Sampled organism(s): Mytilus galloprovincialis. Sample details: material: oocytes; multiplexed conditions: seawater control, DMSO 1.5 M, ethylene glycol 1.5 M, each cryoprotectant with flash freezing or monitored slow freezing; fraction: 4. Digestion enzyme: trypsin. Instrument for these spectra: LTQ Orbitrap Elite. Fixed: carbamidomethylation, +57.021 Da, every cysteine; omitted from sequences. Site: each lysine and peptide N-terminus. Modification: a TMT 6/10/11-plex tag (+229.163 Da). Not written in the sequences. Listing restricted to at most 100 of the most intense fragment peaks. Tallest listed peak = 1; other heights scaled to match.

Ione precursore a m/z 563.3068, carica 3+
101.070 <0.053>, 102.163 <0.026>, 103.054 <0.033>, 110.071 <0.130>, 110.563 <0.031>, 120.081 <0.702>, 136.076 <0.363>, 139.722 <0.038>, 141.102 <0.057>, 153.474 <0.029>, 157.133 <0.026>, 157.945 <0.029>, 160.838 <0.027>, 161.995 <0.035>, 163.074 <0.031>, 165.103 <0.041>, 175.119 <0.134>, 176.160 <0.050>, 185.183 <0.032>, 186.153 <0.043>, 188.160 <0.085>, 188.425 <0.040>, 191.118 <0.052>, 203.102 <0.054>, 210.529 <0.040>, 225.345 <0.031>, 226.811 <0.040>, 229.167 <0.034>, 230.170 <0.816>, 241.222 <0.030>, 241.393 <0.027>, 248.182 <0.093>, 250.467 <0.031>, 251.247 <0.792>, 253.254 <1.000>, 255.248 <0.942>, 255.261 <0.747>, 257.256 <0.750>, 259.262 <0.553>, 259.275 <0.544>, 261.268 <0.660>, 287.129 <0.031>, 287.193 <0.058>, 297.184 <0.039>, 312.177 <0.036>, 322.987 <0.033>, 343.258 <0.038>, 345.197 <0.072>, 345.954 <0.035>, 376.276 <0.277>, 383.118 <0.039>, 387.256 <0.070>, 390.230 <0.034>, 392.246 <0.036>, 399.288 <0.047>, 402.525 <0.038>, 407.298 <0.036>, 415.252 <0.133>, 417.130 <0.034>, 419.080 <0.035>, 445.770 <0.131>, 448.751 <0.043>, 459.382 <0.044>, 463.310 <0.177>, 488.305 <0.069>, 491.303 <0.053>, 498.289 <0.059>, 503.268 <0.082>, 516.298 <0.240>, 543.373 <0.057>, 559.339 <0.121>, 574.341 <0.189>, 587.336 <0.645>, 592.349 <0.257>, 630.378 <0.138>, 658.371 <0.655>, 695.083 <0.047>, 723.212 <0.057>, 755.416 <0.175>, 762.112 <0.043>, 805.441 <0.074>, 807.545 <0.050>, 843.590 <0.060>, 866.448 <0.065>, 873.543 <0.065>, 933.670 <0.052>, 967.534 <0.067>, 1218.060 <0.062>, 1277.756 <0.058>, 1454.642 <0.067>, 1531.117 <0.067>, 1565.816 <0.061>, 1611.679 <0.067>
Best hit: GQTAAFQYESK
Conf.: high, 99%
Runners-up: none found
Calculated monoisotopic mass: 1686.8983 Da
Precursor error: +0.2 ppm
Bond coverage: 10 of 10
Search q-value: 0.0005
Source protein: Vitellogenin domain-containing protein (MGAL_10B068583, A0A8B6DJL7)
Location: 1556-1566
Taxon: Mytilus galloprovincialis
Neutral mass: 1686.899 Da
Order not shown by the fragments: none
Labelled peaks: 101.070 imm. Q; 120.081 imm. F; 136.076 imm. Y; 230.170 tag ion; 287.193 b1; 376.276 y1; 387.256 a2; 415.252 b2; 463.310 y2; 488.305 a3; 498.289 b3-H2O; 516.298 b3; 559.339 a4; 574.341 y3-H2O; 587.336 b4; 592.349 y3; 630.378 a5; 658.371 b5; 755.416 y4; 805.441 b6; 866.448 y5-NH3